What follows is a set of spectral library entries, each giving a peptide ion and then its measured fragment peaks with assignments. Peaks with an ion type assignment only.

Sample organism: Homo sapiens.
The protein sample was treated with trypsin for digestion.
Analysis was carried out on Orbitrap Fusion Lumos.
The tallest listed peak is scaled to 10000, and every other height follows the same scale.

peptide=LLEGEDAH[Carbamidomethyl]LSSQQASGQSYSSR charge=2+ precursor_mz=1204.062
{1372.6090, 10000} y13
{1485.6940, 4903} y14
{922.4271, 4813} b8
{894.4309, 3125} a8
{1285.5800, 2773} y12
{871.3843, 2730} y8
{1195.5530, 2696} prec-17^2+
{840.3884, 2642} y15^2+
{942.4271, 2635} y9
{1035.5070, 2589} b9
{875.9030, 2299} y16^2+
{1070.4780, 1773} y10
{784.3596, 1579} y7
{349.1829, 1471} y3
{599.2744, 1462} y5
{1007.5190, 1372} a9
{1090.9890, 1312} y20^2+
{199.1812, 1260} a2
{1679.8010, 1245} y15
{175.1194, 1170} y1
{1122.5470, 1150} b10
{1026.4640, 1135} y19^2+
{1354.6080, 1031} y13-18
{1017.4840, 866} b9-18
{1680.7841, 856} b16
{308.1739, 823} int(H[Carbamidomethyl]L)
{227.1771, 777} b2
{266.1249, 752} int(AH[Carbamidomethyl])
{1082.4650, 687} y20-17^2+
{933.4272, 618} y17^2+
{431.1430, 612} int(EGED)
{904.4166, 569} b8-18
{727.3342, 567} y6
{1181.5341, 533} y11-17
{728.3583, 530} b7
{1465.6980, 528} b13
{1623.7400, 519} b15
{1147.5190, 501} y21^2+
{512.2527, 477} y4
{262.1519, 453} y2
{831.3777, 414} y15-18^2+
{1104.5330, 413} b10-18
{280.1787, 367} int(H[Carbamidomethyl]L-28)
{1017.9490, 365} y19-17^2+
P(correct): 0.90